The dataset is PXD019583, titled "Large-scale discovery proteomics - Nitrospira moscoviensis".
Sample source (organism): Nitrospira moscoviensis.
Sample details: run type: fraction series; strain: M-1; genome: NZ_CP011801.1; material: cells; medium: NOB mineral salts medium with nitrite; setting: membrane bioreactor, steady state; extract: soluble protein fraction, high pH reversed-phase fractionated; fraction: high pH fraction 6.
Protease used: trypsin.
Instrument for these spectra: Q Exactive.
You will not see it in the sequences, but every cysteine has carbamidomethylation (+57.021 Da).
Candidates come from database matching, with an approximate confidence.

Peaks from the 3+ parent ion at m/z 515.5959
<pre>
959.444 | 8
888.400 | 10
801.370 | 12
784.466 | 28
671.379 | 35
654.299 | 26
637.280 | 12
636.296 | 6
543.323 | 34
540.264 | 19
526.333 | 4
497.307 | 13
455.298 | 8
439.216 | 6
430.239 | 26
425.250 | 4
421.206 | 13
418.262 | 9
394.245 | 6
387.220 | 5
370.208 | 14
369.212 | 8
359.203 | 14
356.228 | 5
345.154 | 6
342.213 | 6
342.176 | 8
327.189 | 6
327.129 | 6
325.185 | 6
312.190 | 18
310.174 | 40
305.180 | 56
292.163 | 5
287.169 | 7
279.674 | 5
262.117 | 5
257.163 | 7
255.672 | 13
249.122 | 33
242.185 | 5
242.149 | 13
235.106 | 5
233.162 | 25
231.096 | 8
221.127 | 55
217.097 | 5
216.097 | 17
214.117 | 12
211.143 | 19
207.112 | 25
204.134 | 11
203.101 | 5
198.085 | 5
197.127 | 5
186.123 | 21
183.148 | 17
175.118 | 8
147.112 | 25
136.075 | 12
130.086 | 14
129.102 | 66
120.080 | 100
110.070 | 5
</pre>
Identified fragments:
120.080: F immonium
129.102: y1-H2O
130.086: y1-NH3
136.075: Y immonium
147.112: y1
242.185: b2
292.163: y2-H2O
310.174: y2
342.213: KNV internal
345.154: NVM internal
356.228: b3
421.206: y3-H2O
439.216: y3
455.298: b4
540.264: y4
636.296: y5-H2O
637.280: y5-NH3
654.299: y5
801.370: y6
888.400: y7
959.444: y8
Best match: IKNVMASFNTEYK
Est. probability: 99%
Error: -3.0 ppm; Share of listed intensity explained: 39%; Bonds covered: 11 of 12; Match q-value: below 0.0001; From protein: Putative peptidase (tldD, A0A0K2GAC9); Organism: Nitrospira moscoviensis; Order not shown by the fragments: I1-K2